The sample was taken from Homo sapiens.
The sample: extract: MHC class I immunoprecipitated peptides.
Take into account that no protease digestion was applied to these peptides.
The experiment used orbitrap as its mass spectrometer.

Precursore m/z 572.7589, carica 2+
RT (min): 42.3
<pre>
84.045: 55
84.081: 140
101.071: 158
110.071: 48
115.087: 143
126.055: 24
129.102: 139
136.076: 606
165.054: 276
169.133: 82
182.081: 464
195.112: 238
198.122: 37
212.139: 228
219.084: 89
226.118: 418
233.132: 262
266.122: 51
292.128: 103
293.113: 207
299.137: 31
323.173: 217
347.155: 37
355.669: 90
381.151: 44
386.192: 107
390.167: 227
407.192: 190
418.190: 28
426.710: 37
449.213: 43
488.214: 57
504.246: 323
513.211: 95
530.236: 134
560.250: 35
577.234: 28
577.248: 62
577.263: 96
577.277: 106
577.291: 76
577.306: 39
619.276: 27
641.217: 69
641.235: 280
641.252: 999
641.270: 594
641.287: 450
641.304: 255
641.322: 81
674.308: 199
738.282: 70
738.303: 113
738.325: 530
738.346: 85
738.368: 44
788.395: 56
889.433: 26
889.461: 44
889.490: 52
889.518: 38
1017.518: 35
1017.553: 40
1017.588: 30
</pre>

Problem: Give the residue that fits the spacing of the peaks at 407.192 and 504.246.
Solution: The two peaks differ by 97.054; this matches proline (P), residue mass 97.053.

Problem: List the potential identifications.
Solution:
1. M(ox)LDHQPPQY: 99%

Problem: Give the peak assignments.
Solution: 182.081 is y1 | 407.192 is y3 | 504.246 is y4 | 513.211 is b4 | 641.270 is b5 | 738.325 is b6 | 418.190 is b7^2 | 292.128 is y2-H2O | 293.113 is y2-NH3 | 390.167 is y3-NH3 | 449.213 is b4-CH4SO | 577.277 is b5-CH4SO | 233.132 is a2 | 323.173 is internal QPP | 381.151 is internal DHQ | 84.045 is immonium Q-NH3 | 101.071 is immonium Q | 110.071 is immonium H | 136.076 is immonium Y